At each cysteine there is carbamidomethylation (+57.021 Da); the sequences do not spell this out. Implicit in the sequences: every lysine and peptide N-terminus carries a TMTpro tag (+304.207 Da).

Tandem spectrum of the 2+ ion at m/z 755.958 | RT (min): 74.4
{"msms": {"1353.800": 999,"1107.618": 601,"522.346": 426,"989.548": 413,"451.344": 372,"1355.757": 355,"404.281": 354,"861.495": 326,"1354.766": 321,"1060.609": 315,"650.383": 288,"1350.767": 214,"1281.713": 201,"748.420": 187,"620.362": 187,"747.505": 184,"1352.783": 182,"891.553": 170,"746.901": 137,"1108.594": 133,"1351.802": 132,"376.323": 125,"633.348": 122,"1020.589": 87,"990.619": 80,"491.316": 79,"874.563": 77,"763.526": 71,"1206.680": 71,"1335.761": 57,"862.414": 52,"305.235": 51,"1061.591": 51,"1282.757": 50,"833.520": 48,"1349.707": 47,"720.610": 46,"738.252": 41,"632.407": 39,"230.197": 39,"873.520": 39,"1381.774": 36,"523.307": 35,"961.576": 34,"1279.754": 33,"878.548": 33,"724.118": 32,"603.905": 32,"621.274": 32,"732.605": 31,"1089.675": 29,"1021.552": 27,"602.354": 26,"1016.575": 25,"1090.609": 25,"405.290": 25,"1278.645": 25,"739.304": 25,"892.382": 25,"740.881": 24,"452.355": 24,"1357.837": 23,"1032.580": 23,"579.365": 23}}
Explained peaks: 522.346 is y2 +AK, 763.526 is y4 +LQ, 891.553 is y5 +Q, 1020.589 is y6 +E, 1107.618 is y7 +S, 404.281 is b1 +V, 491.316 is b2 +S, 620.362 is b3 +E, 748.420 is b4 +Q, 861.495 is b5 +L, 989.548 is b6 +Q, 1060.609 is b7 +A, 632.407 is y3-H2O, 874.563 is y5-NH3, 1090.609 is y7-NH3, 602.354 is b3-H2O, 405.290 is b1 iso1
Top candidate: VSEQLQAK (99%)
Molecular formula: C54[13C]14H117N13[15N]4O20; Theoretical neutral mass: 1509.9012 Da; Backbone bonds with an ion: 7 of 7; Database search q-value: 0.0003; Observed mass: 1509.901 Da; Order not shown by the fragments: none

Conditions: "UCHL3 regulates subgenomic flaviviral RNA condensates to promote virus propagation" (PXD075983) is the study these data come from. Sampled organism(s): Homo sapiens. The sample: strain: HEK293; material: streptavidin pulldown of cell lysate; extract: biotinylated proteins (BASU proximity labelling, streptavidin enrichment); mixed conditions: ZIKV sfRNA-BoxB or control RNA motif, Zika virus or mock infection. Digestion of the proteins employed trypsin. These are CID spectra acquired on Q Exactive HF.